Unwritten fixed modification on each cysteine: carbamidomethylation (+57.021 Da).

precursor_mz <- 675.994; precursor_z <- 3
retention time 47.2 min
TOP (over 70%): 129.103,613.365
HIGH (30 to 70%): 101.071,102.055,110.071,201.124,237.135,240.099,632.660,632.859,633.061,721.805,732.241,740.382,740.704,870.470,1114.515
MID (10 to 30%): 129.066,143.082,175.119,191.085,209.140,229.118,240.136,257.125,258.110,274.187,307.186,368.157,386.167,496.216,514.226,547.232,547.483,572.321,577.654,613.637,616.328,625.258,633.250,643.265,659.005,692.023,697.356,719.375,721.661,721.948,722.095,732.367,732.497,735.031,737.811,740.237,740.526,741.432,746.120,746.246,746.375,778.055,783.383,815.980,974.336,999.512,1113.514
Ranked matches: {"EQQQEQQQEEQPLEVR": 0.90}
PTMs: none | Theoretical neutral mass: 2024.9399 Da | Intensity explained: 28% | Cleavages seen: 10 of 15 | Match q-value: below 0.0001 | Measured neutral mass: 2024.960 Da
Labelled peaks:
ion	m/z
y5	613.365
a1	102.055
b2-18	240.099
imm. Q	101.071
y7	870.470
y8	999.512
b3-18	368.157
y6	741.432
b2	258.110
b3	386.167
b5-18	625.258
y2	274.187
b5	643.265
y5(2+)	307.186
b4	514.226
y1	175.119
b4-18	496.216

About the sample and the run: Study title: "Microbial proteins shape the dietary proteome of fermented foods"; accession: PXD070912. Experimental condition: material: tempeh; extract: SDS lysate, S-Trap tryptic peptides. The protease used was trypsin. Instrument and fragmentation method: Orbitrap Exploris 480, HCD.